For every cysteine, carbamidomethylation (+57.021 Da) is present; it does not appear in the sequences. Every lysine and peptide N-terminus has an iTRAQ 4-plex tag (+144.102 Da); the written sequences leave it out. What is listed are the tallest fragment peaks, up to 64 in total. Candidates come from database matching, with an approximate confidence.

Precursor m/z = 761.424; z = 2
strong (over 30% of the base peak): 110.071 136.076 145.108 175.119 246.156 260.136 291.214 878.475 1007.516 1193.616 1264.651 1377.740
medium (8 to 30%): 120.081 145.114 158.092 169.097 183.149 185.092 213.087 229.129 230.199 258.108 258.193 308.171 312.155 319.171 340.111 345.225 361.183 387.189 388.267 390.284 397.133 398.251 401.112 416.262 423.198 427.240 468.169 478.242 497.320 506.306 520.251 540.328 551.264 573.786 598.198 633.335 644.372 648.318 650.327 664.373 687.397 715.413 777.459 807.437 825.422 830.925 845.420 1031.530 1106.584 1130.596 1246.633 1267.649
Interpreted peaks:
* 136.076 = Imm-Y
* 145.108 = whole tag
* 158.092 = y1-NH3
* 175.119 = y1
* 229.129 = y2-NH3
* 230.199 = a1
* 246.156 = y2
* 258.108 = int. QE
* 258.193 = b1
* 345.225 = y3
* 387.189 = int. ASVE
* 388.267 = a3
* 398.251 = b3-H2O
* 416.262 = b3
* 497.320 = b4-H2O
* 644.372 = b5
* 715.413 = y6
* 807.437 = b6
* 878.475 = y7
* 1007.516 = y8
* 1106.584 = y9
* 1193.616 = y10
* 1246.633 = y11-H2O
* 1264.651 = y11
Possible sequences:
#1 IASVEYLQEVAR 0.99
Bond coverage: 9 of 11 | Taxon: Mus musculus | Observed mass: 1520.833 Da

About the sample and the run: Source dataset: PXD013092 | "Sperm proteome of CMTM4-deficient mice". Taxonomy: Mus musculus. Recorded for this sample: material: sperm; itraq mix: Cmtm4 knockout and wild type. Proteolysis: trypsin. Mass spectrometer: Q Exactive.